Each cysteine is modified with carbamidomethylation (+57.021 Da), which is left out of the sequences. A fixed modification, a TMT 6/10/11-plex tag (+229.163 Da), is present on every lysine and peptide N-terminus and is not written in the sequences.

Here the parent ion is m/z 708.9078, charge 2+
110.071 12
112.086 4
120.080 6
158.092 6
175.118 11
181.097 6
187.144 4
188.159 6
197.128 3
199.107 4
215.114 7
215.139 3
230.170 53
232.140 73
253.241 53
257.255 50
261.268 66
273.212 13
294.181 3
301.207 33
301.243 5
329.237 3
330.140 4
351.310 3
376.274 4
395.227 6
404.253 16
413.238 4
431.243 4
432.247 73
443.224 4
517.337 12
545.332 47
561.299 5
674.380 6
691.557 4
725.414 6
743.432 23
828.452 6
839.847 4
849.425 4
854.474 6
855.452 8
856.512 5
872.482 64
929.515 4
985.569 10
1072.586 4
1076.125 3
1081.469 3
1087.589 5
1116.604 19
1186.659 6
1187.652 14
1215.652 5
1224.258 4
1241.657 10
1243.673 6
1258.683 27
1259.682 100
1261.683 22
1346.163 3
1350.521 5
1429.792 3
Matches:
* AMIPTLTLDGR (confident)
Modified residues: only the fixed ones; Precursor error: +0.1 ppm; Explained intensity: 53%; Cleavages seen: 7 of 10; Source protein: Protein quaking (MGAL_10B065331, A0A8B6EVJ5); Location: 202-212; Taxon: Mytilus galloprovincialis; Measured neutral mass: 1415.801 Da; Residues whose order the peaks leave open: P4-T5, T7-D9
Ions assigned:
110.071 12 ?
112.086 4 imm. R-NH3
120.080 6 ?
158.092 6 y1-NH3+
175.118 11 y1+
181.097 6 PT-H2O internal
187.144 4 TL-CO internal
188.159 6 ?
197.128 3 TL-H2O internal
199.107 4 PT internal
215.114 7 y2-NH3+
215.139 3 TL internal
230.170 53 tag ion
232.140 73 y2+
253.241 53 ?
257.255 50 ?
261.268 66 ?
273.212 13 a1+
294.181 3 ?
301.207 33 b1+
301.243 5 ?
329.237 3 ?
330.140 4 y3-NH3+
351.310 3 ?
376.274 4 ?
395.227 6 ?
404.253 16 a2+
413.238 4 PTLT internal
431.243 4 ?
432.247 73 b2+
443.224 4 y4-NH3+
517.337 12 a3+
545.332 47 b3+
561.299 5 y5+
674.380 6 y6+
691.557 4 ?
725.414 6 b5-H2O+
743.432 23 b5+
828.452 6 ?
839.847 4 ?
849.425 4 ?
854.474 6 y8-H2O+
855.452 8 y8-NH3+
856.512 5 b6+
872.482 64 y8+
929.515 4 ?
985.569 10 y9+
1072.586 4 ?
1076.125 3 ?
1081.469 3 ?
1087.589 5 ?
1116.604 19 y10+
1186.659 6 ?
1187.652 14 ?
1215.652 5 ?
1224.258 4 ?
1241.657 10 ?
1243.673 6 ?
1258.683 27 ?
1259.682 100 ?
1261.683 22 ?
1346.163 3 ?
1350.521 5 ?
1429.792 3 ?

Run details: Material from Mytilus galloprovincialis was analysed. The sample: run type: fraction series; material: gills; mixed conditions: control, solvent control (acetone) and TDCPP 10 µg/L at 7 and 28 days; extract: high pH reversed-phase peptide fraction; fraction: fraction 7. The proteins underwent trypsin digestion. Acquired on LTQ Orbitrap Elite.